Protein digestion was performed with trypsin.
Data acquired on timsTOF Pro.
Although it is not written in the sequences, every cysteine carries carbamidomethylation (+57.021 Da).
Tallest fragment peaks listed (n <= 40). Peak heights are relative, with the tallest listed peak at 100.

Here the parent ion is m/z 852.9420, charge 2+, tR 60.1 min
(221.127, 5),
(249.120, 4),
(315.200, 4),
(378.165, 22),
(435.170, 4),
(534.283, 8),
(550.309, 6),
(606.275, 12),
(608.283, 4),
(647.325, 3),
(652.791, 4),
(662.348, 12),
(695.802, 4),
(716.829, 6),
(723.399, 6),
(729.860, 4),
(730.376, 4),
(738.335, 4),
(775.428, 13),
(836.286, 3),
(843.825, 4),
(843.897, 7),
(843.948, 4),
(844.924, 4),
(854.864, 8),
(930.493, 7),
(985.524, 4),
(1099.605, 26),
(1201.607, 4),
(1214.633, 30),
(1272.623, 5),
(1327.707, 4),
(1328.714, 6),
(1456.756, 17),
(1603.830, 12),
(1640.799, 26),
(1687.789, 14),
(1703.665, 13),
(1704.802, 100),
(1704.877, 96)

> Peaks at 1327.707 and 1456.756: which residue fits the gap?
Observed difference: 129.049. Matching residue: glutamate (E). Residue mass: 129.043.

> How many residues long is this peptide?
15 amino acid residues.

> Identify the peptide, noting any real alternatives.
TFEIDPNLLQSDGKK
Conf.: almost certain, 99%

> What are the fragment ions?
221.127 -> a2, 249.120 -> b2, 315.200 -> y3-NH3, 378.165 -> b3, 534.283 -> y5, 550.309 -> y10²⁺, 606.275 -> b5, 662.348 -> y6, 775.428 -> y7, 985.524 -> y9-NH3, 1099.605 -> y10, 1214.633 -> y11, 1327.707 -> y12, 1456.756 -> y13, 1603.830 -> y14, 1704.877 -> p